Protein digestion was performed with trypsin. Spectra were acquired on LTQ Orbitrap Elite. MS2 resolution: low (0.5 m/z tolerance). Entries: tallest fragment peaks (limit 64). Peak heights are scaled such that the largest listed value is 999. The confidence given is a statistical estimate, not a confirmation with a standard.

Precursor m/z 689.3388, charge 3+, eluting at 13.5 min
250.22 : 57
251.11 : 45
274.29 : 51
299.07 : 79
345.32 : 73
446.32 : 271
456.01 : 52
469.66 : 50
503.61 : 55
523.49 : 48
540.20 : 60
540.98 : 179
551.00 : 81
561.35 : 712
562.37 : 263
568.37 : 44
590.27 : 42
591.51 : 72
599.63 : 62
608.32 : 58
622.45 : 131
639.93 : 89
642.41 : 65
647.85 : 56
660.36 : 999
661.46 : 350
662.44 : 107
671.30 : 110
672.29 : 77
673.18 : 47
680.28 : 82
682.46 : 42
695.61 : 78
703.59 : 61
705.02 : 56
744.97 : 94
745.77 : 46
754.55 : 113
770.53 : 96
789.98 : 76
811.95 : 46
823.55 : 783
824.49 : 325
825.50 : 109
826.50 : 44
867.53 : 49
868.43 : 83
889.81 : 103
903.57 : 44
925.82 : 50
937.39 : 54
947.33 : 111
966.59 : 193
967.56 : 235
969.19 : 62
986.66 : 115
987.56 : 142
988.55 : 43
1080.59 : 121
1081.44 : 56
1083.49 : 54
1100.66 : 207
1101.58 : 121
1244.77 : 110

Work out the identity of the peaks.
| m/z | ion |
|---|---|
| 274.29 | y2 |
| 345.32 | y3 |
| 446.32 | y4 |
| 540.98 | b10++ |
| 551.00 | y9++ |
| 561.35 | y5 |
| 562.37 | y5 isotope |
| 622.45 | b11++ |
| 639.93 | y11-H2O++ |
| 642.41 | y6-H2O |
| 660.36 | y6 |
| 661.46 | y6 isotope |
| 770.53 | b7 |
| 823.55 | y7 |
| 824.49 | y7 isotope |
| 867.53 | b8 |
| 903.57 | y16++ |
| 966.59 | b9 |
| 986.66 | y8 |
| 1080.59 | b10 |
| 1081.44 | b10 isotope |
| 1100.66 | y9 |
| 1101.58 | y9 isotope |

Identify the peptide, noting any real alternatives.
* LM(ox)IHSGDPVNYYVDTAVR (0.95)